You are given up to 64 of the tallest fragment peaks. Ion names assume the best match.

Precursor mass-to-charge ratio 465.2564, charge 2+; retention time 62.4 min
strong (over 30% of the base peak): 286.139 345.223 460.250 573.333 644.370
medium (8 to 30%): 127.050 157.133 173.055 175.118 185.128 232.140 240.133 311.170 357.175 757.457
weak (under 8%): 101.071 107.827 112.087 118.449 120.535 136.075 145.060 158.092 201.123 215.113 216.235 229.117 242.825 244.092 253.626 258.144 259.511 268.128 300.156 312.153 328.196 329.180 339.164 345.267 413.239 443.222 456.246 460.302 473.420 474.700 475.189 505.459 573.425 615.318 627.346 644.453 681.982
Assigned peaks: 175.118 -> y1 +R, 232.140 -> y2 +G, 345.223 -> y3 +I, 460.250 -> y4 +D, 573.333 -> y5 +I, 644.370 -> y6 +A, 757.457 -> y7 +L, 173.055 -> b2 +GD, 286.139 -> b3 +L, 357.175 -> b4 +A, 158.092 -> y1-17, 215.113 -> y2-17, 328.196 -> y3-17, 443.222 -> y4-17, 627.346 -> y6-17, 268.128 -> b3-18, 339.164 -> b4-18, 145.060 -> a2, 258.144 -> a3, 329.180 -> a4, 456.246 -> p-18(2+), 157.133 -> internal LA-28, 185.128 -> internal LA, 201.123 -> internal DL-28, 229.117 -> internal DL, 300.156 -> internal DLA, 413.239 -> internal DLAI, 112.087 -> immonium R-17
Peptide: GDLAIDIGR
Conf.: 99%
Chemical formula: C39H68N12O14; Error: +0.5 ppm; Order taken from the database: G1-D2

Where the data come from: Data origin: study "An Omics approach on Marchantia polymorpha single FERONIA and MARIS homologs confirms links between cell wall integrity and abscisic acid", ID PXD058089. Sample organism: Marchantia polymorpha. Experimental condition: run type: fraction series; material: thallus with rhizoids; pooled conditions: Tak-1, Tak-2, Mpfer-1, Mpmri-1; extract: strong cation exchange fractionation; fraction: SCX fraction 6. Protein cleavage by trypsin. The peptide ions were fragmented by HCD; the mass spectrometer was Q Exactive Plus.